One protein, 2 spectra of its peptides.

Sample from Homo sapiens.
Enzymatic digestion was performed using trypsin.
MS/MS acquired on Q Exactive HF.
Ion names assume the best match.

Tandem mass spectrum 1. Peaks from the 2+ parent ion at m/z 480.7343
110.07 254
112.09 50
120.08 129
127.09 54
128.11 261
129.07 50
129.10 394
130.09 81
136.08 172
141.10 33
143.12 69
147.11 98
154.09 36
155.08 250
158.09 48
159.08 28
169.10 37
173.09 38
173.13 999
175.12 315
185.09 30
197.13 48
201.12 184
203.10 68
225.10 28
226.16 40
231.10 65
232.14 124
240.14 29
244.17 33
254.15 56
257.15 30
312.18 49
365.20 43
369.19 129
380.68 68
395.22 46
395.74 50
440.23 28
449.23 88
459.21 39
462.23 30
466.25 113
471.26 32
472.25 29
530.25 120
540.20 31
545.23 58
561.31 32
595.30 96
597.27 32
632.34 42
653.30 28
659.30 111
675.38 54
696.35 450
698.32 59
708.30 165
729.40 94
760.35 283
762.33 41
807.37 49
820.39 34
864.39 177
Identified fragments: y1 +R at 175.12, y2 +H at 312.18, y3 +M[Oxidation] at 459.21, y4 +A at 530.25, y5 +E at 659.30, y6 +T at 760.35, y6++ at 380.68, b2 +SI at 201.12, y1-NH3 at 158.09, y3-CH4SO at 395.22, y4-CH4SO at 466.25, y5-CH4SO at 595.30, y6-CH4SO at 696.35, a2 at 173.13, imm. H at 110.07, imm. R-NH3 at 112.09
Best candidate: SITEAM[Oxidation]HR
How sure: almost certain

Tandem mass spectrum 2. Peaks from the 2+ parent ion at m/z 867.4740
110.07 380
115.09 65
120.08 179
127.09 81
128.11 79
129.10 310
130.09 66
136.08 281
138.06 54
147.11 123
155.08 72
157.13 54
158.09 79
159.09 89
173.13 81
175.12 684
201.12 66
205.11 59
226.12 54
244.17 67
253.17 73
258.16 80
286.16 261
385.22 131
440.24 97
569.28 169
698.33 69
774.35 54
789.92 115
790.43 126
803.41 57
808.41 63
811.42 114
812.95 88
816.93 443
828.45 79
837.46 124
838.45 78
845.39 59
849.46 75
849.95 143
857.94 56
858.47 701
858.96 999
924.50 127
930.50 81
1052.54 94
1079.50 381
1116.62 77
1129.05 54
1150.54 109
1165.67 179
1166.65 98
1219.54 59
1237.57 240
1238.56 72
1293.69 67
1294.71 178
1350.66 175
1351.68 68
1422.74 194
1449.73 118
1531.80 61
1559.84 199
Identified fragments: y1 +R at 175.12, y3 +QH at 440.24, y4 +E at 569.28, y5 +E at 698.33, y6 +L at 811.42, y7 +L at 924.50, y8 +Q at 1052.54, y10 +QL at 1293.69, y12++ +RE at 789.92, b9 at 1165.67, b10 +E at 1294.71, b11 +Q at 1422.74, b12 +H at 1559.84, y1-NH3 at 158.09, a1 at 128.11, precursor-H2O++ at 858.47, precursor-NH3++ at 858.96, imm. H at 110.07, y12++ isotope at 790.43
Best candidate: [Acetyl]-LREQLQLLEEQHR
How sure: highly likely

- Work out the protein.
  Plectin (PLEC, Q15149).